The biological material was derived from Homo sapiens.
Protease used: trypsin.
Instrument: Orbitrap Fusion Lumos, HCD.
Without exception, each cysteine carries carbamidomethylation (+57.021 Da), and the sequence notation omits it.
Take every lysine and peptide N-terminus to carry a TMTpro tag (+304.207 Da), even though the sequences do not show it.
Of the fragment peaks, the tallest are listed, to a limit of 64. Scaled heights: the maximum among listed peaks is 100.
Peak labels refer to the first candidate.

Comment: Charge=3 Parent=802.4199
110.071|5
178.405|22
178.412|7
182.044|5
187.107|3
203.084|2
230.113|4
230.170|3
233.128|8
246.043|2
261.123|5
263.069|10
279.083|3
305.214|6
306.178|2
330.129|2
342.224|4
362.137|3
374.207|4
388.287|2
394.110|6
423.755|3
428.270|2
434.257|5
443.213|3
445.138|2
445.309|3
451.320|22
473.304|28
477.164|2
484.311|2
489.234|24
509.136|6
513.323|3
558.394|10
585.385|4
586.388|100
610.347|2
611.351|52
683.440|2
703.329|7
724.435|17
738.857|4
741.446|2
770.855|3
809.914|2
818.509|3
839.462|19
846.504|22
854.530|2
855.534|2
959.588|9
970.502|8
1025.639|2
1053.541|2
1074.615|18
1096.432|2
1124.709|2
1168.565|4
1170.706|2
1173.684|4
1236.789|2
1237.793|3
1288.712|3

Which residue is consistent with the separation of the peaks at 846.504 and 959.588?
Subtraction gives 113.084, which matches the residue mass of leucine or isoleucine (L/I) (113.084).

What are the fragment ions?
451.32 [y1+]; 611.35 [y2+]; 306.18 [y2++]; 724.44 [y3+]; 839.46 [y4+]; 970.50 [y5+]; 473.30 [b2+]; 586.39 [b3+]; 683.44 [b4+]; 846.50 [b5+]; 959.59 [b6+]; 1074.62 [b7+]; 1173.68 [b8+]; 1288.71 [b9+]; 1053.54 [y6-CH4SO+]; 1168.57 [y7-CH4SO+]; 445.31 [a2+]; 558.39 [a3+]; 818.51 [a5+]; 233.13 [internal PY-CO]; 261.12 [internal PY]; 263.07 [internal DM[+15.9949]]; 279.08 [internal M[+15.9949]M]; 330.13 [internal DVD]; 362.14 [internal VDM[+15.9949]]; 374.21 [internal LPY]; 394.11 [internal DM[+15.9949]M]; 443.21 [internal LDVD]; 477.16 [internal DVDM[+15.9949]]; 489.23 [internal PYLD]; 509.14 [internal DM[+15.9949]MD]; 703.33 [internal PYLDVD]; 305.21 [tag ion]

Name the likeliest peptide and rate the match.
PALPYLDVDM[+15.9949]MDICK (0.95)

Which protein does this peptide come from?
COP9 signalosome complex subunit 3 (COPS3, Q9UNS2), residues 157 to 171.

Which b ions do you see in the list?
b2, b3, b4, b5, b6, b7, b8 and b9.

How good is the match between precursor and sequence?
That is an error of +1.7 ppm, since the calculated m/z is 802.4185.

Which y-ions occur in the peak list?
y1, y2, y3, y4 and y5.